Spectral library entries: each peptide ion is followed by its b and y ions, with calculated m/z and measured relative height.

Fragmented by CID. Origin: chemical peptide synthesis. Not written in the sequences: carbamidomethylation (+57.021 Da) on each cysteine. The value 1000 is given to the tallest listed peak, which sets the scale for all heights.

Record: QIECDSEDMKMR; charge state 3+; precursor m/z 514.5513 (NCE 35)
175.1190 = 23 [y1]
242.1499 = 35 [b2]
283.1511 = 98 [y4(2+)]
306.1594 = 13 [y2]
340.6646 = 52 [y5(2+)]
371.1925 = 42 [b3]
405.1859 = 63 [y6(2+)]
434.2544 = 415 [y3]
448.7019 = 337 [y7(2+)]
506.2153 = 1000 [y8(2+)]
531.2231 = 17 [b4]
565.2949 = 14 [y4]
586.2307 = 565 [y9(2+)]
618.7472 = 14 [b10(2+)]
646.2501 = 26 [b5]
650.7520 = 441 [y10(2+)]
680.3218 = 20 [y5]
707.2940 = 23 [y11(2+)]
733.2821 = 18 [b6]
809.3644 = 12 [y6]
862.3247 = 9 [b7]
896.3964 = 26 [y7]
977.3517 = 6 [b8]
1108.3922 = 1 [b9]

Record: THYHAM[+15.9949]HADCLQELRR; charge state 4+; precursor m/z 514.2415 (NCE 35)
166.1137 = 6 [y2(2+)]
175.1190 = 14 [y1]
180.4169 = 2 [b4(3+)]
191.7871 = 1 [y4(3+)]
204.0959 = 9 [b5(3+)]
222.6557 = 46 [y3(2+)]
234.4733 = 3 [y5(3+)]
239.1139 = 123 [b2]
253.1077 = 6 [b6(3+)]
270.1217 = 5 [b4(2+)]
272.1680 = 4 [y6(3+)]
287.1770 = 1 [y4(2+)]
298.7940 = 8 [b7(3+)]
305.6403 = 12 [b5(2+)]
322.4731 = 6 [b8(3+)]
331.2201 = 3 [y2]
351.2063 = 5 [y5(2+)]
379.1580 = 23 [b6(2+)]
387.5329 = 3 [y9(3+)]
402.1772 = 45 [b3]
407.7483 = 42 [y6(2+)]
414.1589 = 10 [b10(3+)]
433.2192 = 122 [y10(3+)]
444.3041 = 12 [y3]
447.6874 = 24 [b7(2+)]
482.2310 = 52 [y11(3+)]
483.2060 = 50 [b8(2+)]
487.7636 = 131 [y7(2+)]
494.5398 = 88 [b12(3+)]
505.9100 = 153 [y12(3+)]
537.5540 = 7 [b13(3+)]
539.2361 = 33 [b4]
540.7194 = 41 [b9(2+)]
545.2771 = 121 [y8(2+)]
551.5963 = 194 [y13(3+)]
573.3467 = 23 [y4]
575.2487 = 12 [b14(3+)]
580.7957 = 137 [y9(2+)]
605.9507 = 1000 [y14(3+)]
610.2732 = 26 [b5]
620.7347 = 14 [b10(2+)]
627.2824 = 26 [b15(3+)]
649.3251 = 152 [y10(2+)]
651.6371 = 28 [y15(3+)]
701.4053 = 4 [y5]
722.8428 = 30 [y11(2+)]
741.3061 = 9 [b12(2+)]
757.3086 = 19 [b6]
758.3614 = 105 [y12(2+)]
805.8274 = 29 [b13(2+)]
814.4894 = 6 [y6]
862.3694 = 1 [b14(2+)]
894.3676 = 2 [b7]
940.4200 = 1 [b15(2+)]
965.4047 = 1 [b8]
974.5200 = 3 [y7]
1080.4316 = 1 [b9]
1089.5470 = 1 [y8]
1481.6049 = 1 [b12]

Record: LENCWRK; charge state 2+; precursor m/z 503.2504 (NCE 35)
147.1128 = 16 [y1]
243.1339 = 215 [b2]
303.2139 = 67 [y2]
325.1656 = 51 [y4(2+)]
357.1768 = 46 [b3]
382.1870 = 1000 [y5(2+)]
430.1976 = 52 [b6(2+)]
446.7083 = 444 [y6(2+)]
489.2932 = 188 [y3]
517.2075 = 20 [b4]
649.3239 = 215 [y4]
703.2868 = 8 [b5]
763.3668 = 729 [y5]
859.3879 = 150 [b6]
892.4094 = 64 [y6]

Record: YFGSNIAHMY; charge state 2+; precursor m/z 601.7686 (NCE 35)
182.0812 = 7 [y1]
311.1390 = 250 [b2]
313.1216 = 33 [y2]
368.1605 = 35 [b3]
374.6760 = 3 [y6(2+)]
418.1920 = 2 [y7(2+)]
445.7114 = 15 [b8(2+)]
446.7027 = 2 [y8(2+)]
450.1806 = 90 [y3]
455.1925 = 36 [b4]
511.2317 = 90 [b9(2+)]
520.2369 = 68 [y9(2+)]
521.2177 = 212 [y4]
569.2354 = 22 [b5]
634.3018 = 65 [y5]
682.3195 = 65 [b6]
748.3447 = 73 [y6]
753.3566 = 32 [b7]
835.3767 = 59 [y7]
890.4155 = 56 [b8]
892.3982 = 1000 [y8]
1021.4560 = 29 [b9]
1039.4666 = 43 [y9]

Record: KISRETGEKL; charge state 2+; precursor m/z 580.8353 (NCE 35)
242.1863 = 8 [b2]
260.1969 = 91 [y2]
329.2183 = 2 [b3]
358.2085 = 5 [b6(2+)]
386.7192 = 13 [b7(2+)]
389.2395 = 3 [y3]
446.2609 = 30 [y4]
451.2405 = 101 [b8(2+)]
460.2458 = 43 [y8(2+)]
485.3195 = 32 [b4]
515.2880 = 1000 [b9(2+)]
516.7878 = 99 [y9(2+)]
547.3086 = 49 [y5]
614.3621 = 65 [b5]
676.3512 = 12 [y6]
715.4097 = 35 [b6]
772.4312 = 31 [b7]
832.4523 = 6 [y7]
901.4738 = 388 [b8]
919.4843 = 128 [y8]
1029.5687 = 4 [b9]
1032.5684 = 55 [y9]